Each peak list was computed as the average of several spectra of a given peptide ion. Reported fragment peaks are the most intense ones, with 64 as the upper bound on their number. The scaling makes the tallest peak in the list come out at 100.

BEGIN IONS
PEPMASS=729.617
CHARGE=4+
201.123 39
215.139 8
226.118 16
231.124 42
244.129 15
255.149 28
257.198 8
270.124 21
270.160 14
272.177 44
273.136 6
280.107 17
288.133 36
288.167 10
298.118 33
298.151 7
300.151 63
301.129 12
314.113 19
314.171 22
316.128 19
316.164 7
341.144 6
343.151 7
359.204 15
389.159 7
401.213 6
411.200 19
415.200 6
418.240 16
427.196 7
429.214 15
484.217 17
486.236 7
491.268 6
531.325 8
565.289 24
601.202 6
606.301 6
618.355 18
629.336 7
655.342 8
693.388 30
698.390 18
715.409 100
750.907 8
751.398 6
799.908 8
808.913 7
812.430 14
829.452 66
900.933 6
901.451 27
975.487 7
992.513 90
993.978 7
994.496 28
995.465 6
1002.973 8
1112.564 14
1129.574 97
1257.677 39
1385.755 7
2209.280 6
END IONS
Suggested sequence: ALEW(ox)LADIWWDDKKHYNPSLKDR (confidence 90%); else ALEWLADIW(ox)WDDKKHYNPSLKDR (confidence 5%)
The peaks do not settle the modification site.
Elemental formula: C135H195N35O38
Calculated monoisotopic mass: 2914.4402 Da
Matched intensity: 64%
Backbone bonds with an ion: 14 of 22
Residues the ladder does not order: A1-E3, W4-L5, A6-I8, W10-D11, K21-R23
Ion assignments under the best match:
  715.409 y6
  1129.574 y9
  992.513 y8
  829.452 y7
  300.151 LAD internal
  201.123 SL internal
  1257.677 y10
  693.388 y11^2
  994.496 y15^2
  901.451 y14^2
  565.289 y9^2
  314.171 b3
  618.355 y5
  698.390 y6-NH3
  418.240 y3
  244.129 DK internal
  812.430 y7-NH3
  1112.564 y9-NH3
  301.129 HY internal
  288.167 W(ox)L-CO internal
  531.325 y4
  799.908 y13-NH3^2
  257.198 KK internal
  750.907 y12^2
  486.236 ADIW internal
  629.336 b5
  1385.755 y11
  975.487 y8-NH3
  316.164 W(ox)L internal
  751.398 y12^2 13C
  273.136 HY-CO internal
  401.213 y3-NH3
  415.200 DIW internal

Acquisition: Dissociation method: HCD.